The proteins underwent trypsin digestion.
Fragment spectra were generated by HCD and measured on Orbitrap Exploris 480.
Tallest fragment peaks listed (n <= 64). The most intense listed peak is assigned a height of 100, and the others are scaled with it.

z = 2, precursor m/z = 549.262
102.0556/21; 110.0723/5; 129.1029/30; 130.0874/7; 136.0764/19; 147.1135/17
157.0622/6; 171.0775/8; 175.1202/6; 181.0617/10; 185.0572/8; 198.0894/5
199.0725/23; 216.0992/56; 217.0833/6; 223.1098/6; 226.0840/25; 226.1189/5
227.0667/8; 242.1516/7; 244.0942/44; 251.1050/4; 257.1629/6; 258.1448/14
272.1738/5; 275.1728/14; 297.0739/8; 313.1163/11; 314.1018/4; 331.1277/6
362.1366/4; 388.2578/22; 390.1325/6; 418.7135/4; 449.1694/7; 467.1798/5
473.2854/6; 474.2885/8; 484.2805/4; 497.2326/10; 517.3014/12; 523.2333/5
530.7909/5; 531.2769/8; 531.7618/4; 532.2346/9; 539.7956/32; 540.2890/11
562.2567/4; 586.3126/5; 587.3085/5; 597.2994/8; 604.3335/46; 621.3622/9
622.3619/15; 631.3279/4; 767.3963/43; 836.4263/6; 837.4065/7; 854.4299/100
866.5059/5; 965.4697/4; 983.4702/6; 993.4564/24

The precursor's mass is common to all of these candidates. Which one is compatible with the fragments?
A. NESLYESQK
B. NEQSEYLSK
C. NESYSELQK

Best fit: C
Counting the matched b and y ions gives 7 for A, 4 for B and 10 for C.

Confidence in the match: 99%
Matched peaks: 102.0556 -> Imm-E; 129.1029 -> y(1)-H2O; 130.0874 -> y(1)-NH3; 136.0764 -> Imm-Y; 147.1135 -> y(1); 199.0725 -> internal ES-H2O; 216.0992 -> a(2); 217.0833 -> internal ES; 223.1098 -> internal SY-CO; 226.0840 -> b(2)-H2O; 227.0667 -> b(2)-NH3; 242.1516 -> internal LQ; 244.0942 -> b(2); 251.1050 -> internal SY; 257.1629 -> y(2)-H2O; 258.1448 -> y(2)-NH3; 275.1728 -> y(2); 313.1163 -> b(3)-H2O; 314.1018 -> b(3)-NH3; 331.1277 -> b(3); 388.2578 -> y(3); 418.7135 -> y(7)-H2O^2; 467.1798 -> internal ESYS; 517.3014 -> y(4); 587.3085 -> y(5)-NH3; 604.3335 -> y(5); 767.3963 -> y(6); 836.4263 -> y(7)-H2O; 837.4065 -> y(7)-NH3; 854.4299 -> y(7); 965.4697 -> y(8)-H2O; 983.4702 -> y(8)